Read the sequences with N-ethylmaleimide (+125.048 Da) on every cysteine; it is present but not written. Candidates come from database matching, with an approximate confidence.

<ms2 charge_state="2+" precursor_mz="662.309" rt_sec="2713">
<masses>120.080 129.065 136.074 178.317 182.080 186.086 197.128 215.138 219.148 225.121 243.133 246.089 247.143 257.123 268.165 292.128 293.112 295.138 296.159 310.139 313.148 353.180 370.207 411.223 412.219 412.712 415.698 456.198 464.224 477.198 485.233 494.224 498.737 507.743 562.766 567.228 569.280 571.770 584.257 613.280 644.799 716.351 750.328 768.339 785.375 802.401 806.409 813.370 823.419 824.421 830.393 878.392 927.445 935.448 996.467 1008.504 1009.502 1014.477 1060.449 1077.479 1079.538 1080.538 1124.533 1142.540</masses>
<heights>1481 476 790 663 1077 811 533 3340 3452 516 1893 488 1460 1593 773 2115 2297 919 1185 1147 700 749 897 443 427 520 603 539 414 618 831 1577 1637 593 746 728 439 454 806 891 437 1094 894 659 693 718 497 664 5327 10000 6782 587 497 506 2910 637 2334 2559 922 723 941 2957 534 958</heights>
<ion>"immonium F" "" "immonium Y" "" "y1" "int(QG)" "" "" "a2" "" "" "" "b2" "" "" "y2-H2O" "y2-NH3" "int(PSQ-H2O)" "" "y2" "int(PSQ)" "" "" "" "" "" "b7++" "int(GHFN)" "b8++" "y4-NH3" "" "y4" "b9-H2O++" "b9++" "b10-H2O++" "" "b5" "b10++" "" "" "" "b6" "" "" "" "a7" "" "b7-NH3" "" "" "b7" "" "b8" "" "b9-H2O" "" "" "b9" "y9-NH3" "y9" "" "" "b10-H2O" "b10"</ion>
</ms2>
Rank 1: FVQGHFNPSQY [almost certain]
PTMs: none; Explained intensity: 49%; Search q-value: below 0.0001; Precursor neutral mass: 1322.603 Da; Cleavage: one end was not made by the enzyme; Order not shown by the fragments: F1-V2, Q3-H5

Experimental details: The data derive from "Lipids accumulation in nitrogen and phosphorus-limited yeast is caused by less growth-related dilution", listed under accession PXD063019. Organisms in this study: Yarrowia lipolytica and Rhodotorula toruloides. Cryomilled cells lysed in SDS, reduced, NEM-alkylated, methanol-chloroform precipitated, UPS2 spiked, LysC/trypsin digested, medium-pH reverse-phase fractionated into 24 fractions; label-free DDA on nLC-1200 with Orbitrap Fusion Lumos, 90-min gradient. Recorded for this sample: strain: IFO0880; material: cells; method: label-free data-dependent acquisition, Orbitrap Fusion Lumos. The protease used was trypsin. The technique used to fragment the peptides was HCD.